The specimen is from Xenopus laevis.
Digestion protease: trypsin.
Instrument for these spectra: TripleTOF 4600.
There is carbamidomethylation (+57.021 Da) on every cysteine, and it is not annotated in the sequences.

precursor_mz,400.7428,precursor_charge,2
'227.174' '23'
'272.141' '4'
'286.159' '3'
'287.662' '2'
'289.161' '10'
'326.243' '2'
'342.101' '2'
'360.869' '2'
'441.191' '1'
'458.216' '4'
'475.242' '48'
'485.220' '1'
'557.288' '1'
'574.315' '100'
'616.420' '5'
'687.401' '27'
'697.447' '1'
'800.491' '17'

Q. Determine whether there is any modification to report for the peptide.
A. No, nothing to report.

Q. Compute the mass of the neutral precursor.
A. The calculation (m/z − 1.00728) × 2 returns 799.471 Da.

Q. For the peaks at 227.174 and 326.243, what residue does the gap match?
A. The residue mass of valine (V) is 99.068, which matches the gap of 99.069.

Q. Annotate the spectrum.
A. 289.16 (y3 +GGR) | 475.24 (y4 +W) | 574.32 (y5 +V) | 287.66 (y5²⁺) | 687.40 (y6 +L) | 227.17 (b2 +IL) | 326.24 (b3 +V) | 272.14 (y3-NH3) | 458.22 (y4-NH3) | 557.29 (y5-NH3)

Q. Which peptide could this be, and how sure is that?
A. ILVWGGR (prob. 95%)

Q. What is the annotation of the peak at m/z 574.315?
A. The ion at m/z 574.315 is y5, corresponding to the last 5 residues (VWGGR), charge 1+.